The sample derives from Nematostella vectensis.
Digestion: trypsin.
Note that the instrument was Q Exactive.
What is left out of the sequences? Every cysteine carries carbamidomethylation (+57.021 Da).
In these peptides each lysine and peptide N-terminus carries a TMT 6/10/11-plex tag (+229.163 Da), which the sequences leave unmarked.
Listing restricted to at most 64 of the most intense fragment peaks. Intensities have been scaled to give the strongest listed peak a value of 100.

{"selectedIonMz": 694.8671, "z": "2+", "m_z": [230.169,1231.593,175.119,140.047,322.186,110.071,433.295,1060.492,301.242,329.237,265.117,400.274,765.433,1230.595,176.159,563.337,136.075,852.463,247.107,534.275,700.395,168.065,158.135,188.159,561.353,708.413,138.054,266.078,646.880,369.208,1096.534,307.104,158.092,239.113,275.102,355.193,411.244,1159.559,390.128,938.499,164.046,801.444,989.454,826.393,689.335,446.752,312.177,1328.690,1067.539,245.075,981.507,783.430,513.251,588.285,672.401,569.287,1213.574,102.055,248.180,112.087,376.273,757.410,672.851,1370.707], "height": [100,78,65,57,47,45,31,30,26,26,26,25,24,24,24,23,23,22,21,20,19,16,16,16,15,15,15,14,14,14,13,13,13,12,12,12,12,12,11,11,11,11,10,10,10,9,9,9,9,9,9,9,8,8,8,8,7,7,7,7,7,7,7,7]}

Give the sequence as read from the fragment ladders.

Precursor at m/z 694.8671 and 2+, hence neutral mass 1387.720 Da.

Start at 19.018 (water plus a proton) and follow the y series from the C-terminus:
y1 175.119: +156.101 = R
y2 322.186: +147.067 = F
y4 588.285: +266.099 = a gap that may be E + H (this step gives no order)
y5 689.335: +101.050 = T
y6 826.393: +137.058 = H
y7 989.454: +163.061 = Y
y8 1060.492: +71.038 = A
Last y ion to MH+: 328.23 = V with the terminal +229.16

The b ladder begins at 1.007 (a proton) and is read from the N-terminus:
b1 329.237: +328.230 = V with the terminal +229.16
b2 400.274: +71.037 = A
b3 563.337: +163.063 = Y
b4 700.395: +137.058 = H
b5 801.444: +101.049 = T
b6 938.499: +137.055 = H
b7 1067.539: +129.040 = E
From the last b ion up to MH+ less water: 303.18 = a gap that may be F + R (this step gives no order)

Match: VAYHTHEFR, calculated mass 1387.720 Da.

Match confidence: secure
Peak assignments: 175.12 y1 +R, 322.19 y2 +F, 588.29 y4 +HE, 689.34 y5 +T, 826.39 y6 +H, 989.45 y7 +Y, 1060.49 y8 +A, 329.24 b1 +V, 400.27 b2 +A, 563.34 b3 +Y, 700.40 b4 +H, 801.44 b5 +T, 938.50 b6 +H, 1067.54 b7 +E, 534.28 b7²⁺, 158.09 y1-NH3, 783.43 b5-H2O, 301.24 a1, 672.40 a4, 102.06 imm(E), 110.07 imm(H), 112.09 imm(R-NH3), 136.08 imm(Y), 230.17 whole tag